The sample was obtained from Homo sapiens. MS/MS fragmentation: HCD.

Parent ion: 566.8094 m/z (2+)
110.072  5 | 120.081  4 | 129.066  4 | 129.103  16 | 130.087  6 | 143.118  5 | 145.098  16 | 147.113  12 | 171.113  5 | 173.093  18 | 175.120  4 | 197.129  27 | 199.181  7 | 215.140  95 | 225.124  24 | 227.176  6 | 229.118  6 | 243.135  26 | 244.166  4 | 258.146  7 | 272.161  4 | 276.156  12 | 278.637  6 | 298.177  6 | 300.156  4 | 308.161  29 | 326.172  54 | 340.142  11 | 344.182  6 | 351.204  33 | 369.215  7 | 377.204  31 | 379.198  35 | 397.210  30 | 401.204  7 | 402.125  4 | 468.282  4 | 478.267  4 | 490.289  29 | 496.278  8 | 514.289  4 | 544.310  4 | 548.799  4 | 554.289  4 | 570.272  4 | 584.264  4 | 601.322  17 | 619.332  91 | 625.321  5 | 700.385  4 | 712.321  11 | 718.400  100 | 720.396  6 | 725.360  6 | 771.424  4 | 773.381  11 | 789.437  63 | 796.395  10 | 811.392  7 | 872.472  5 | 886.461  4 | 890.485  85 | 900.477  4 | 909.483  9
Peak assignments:
| m/z | ion |
|---|---|
| 147.113 | y1 +K |
| 276.156 | y2 +E |
| 377.204 | y3 +T |
| 490.289 | y4 +L |
| 619.332 | y5 +E |
| 718.400 | y6 +V |
| 789.437 | y7 +A |
| 890.485 | y8 +T |
| 243.135 | b2 +EL |
| 344.182 | b3 +T |
| 514.289 | b5 +AV |
| 129.103 | y1-18 |
| 130.087 | y1-17 |
| 258.146 | y2-18 |
| 601.322 | y5-18 |
| 700.385 | y6-18 |
| 771.424 | y7-18 |
| 872.472 | y8-18 |
| 225.124 | b2-18 |
| 326.172 | b3-18 |
| 397.210 | b4-18 |
| 496.278 | b5-18 |
| 625.321 | b6-18 |
| 215.140 | a2 |
| 143.118 | internal AV-28 |
| 145.098 | internal TA-28 |
| 171.113 | internal AV |
| 173.093 | internal TA |
| 229.118 | internal VE |
| 272.161 | internal TAV |
| 300.156 | internal AVE |
| 401.204 | internal TAVE |
Candidates, best first:
  ELTAVELTEK (high)
Chemical formula: C49H85N11O19 | Calculated monoisotopic mass: 1131.6023 Da | Bonds covered: 8 of 9 | Protein match: Alpha-globin transcription factor CP2 (TFCP2, Q12800) | Residues: 434-443 | Species: Homo sapiens | Measured neutral mass: 1131.604 Da